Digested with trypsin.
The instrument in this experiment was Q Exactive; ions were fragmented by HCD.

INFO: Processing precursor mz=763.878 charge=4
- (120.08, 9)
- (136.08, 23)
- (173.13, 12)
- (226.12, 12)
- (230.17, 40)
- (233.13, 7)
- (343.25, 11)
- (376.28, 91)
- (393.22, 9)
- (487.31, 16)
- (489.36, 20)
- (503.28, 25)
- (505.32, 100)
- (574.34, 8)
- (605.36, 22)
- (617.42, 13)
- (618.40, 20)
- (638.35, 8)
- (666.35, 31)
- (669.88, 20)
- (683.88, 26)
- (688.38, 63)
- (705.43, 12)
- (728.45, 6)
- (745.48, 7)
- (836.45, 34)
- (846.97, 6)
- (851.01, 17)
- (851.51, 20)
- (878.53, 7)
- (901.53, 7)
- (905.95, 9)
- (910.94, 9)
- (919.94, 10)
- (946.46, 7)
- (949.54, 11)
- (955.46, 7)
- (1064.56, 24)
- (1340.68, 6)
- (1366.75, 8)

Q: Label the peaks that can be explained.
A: y1 +K(+229.16) = 376.28, y2 +E = 505.32, y3 +L = 618.40, y4 +S = 705.43, b1 +(+229.16)-L = 343.25, b2 +C(+57.02) = 503.28, b3 +Y = 666.35, b5 +VA = 836.45, b6 +L = 949.54, b7 +D = 1064.56, b9 +FE = 1340.68, y2-H2O = 487.31, a3 = 638.35, imm(F) = 120.08, imm(Y) = 136.08, whole tag = 230.17

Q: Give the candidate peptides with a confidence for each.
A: (+229.16)-LC(+57.02)YVALDFEQEM(+15.99)ATVASSSSLEK(+229.16) 0.90

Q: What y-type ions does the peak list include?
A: y1, y2, y3 and y4.